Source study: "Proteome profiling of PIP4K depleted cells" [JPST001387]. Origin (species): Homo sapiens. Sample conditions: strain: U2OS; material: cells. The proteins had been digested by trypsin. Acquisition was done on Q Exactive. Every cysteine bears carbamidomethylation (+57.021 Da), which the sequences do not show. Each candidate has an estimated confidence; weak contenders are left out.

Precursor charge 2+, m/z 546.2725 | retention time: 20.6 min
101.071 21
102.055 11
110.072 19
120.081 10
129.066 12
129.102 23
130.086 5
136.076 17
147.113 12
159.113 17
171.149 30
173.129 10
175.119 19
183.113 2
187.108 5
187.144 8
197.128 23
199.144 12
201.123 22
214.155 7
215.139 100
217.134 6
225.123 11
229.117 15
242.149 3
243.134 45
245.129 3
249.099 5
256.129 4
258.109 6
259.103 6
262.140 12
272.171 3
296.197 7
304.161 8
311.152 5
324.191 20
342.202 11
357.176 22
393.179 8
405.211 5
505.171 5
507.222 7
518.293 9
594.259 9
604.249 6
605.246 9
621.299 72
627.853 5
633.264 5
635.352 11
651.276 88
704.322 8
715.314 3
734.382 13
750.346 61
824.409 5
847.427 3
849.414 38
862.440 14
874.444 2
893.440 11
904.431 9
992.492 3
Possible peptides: {"EIVVGSNMDK": "99%"}
Formula: C45H78N12O17S | Error: -2.2 ppm | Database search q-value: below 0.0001 | Order taken from the database: E1-I2
Interpreted peaks:
mz,ion
215.139,a2
651.276,y6
750.346,y7
243.134,b2
849.414,y8
171.149,VV-CO internal
129.102,y1-H2O
324.191,b3-H2O
262.140,y2
147.113,y1
199.144,VV internal
225.123,b2-H2O
102.055,a1
342.202,b3
594.259,y5
393.179,y3
507.222,y4
259.103,GSN internal
633.264,y6-H2O
130.086,y1-NH3